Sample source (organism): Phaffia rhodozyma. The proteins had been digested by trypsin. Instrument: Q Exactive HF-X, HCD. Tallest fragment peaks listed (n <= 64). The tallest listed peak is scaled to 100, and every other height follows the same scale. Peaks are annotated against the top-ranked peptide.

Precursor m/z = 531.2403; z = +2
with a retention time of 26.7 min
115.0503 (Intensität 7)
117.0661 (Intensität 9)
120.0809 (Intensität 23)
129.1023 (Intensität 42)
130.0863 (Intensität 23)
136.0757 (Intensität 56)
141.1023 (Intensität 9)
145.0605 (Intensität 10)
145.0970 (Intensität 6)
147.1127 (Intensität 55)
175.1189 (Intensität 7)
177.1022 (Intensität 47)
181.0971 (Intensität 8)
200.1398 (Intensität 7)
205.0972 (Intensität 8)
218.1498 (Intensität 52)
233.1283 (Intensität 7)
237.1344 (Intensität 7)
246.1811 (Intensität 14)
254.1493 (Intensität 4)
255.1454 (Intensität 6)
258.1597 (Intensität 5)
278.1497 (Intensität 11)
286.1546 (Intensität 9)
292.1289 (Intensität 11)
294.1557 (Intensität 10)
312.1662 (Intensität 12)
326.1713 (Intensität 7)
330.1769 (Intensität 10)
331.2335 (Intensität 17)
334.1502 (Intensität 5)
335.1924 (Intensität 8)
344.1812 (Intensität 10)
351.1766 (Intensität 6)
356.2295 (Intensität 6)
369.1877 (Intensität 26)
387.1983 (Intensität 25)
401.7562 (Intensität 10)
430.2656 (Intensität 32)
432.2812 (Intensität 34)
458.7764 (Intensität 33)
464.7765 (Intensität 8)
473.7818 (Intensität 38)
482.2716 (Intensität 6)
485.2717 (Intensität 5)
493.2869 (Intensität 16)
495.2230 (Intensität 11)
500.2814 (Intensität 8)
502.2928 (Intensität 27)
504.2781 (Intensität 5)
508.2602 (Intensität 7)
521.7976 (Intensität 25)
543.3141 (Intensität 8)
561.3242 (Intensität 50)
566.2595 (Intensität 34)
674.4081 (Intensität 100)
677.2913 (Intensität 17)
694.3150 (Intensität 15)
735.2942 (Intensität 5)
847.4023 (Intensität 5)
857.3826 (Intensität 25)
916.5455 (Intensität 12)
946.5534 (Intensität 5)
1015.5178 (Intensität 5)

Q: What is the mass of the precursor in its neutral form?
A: Take the m/z, subtract 1.00728, multiply what remains by 2, and you get 1060.466 Da.

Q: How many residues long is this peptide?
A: The peptide has 9 residues.

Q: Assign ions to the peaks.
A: y1 +K = 147.1127, y3 +ST = 335.1924, y4 +C(+57.02) = 495.2230, y5 +A = 566.2595, y6 +Q = 694.3150, y7 +Y = 857.3826, b2 +GF = 205.0972, y1-H2O = 129.1023, y1-NH3 = 130.0863, y6-NH3 = 677.2913, a2 = 177.1022, imm. F = 120.0809, imm. Y = 136.0757

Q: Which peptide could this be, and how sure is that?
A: GFYQAC(+57.02)STK, probability 99%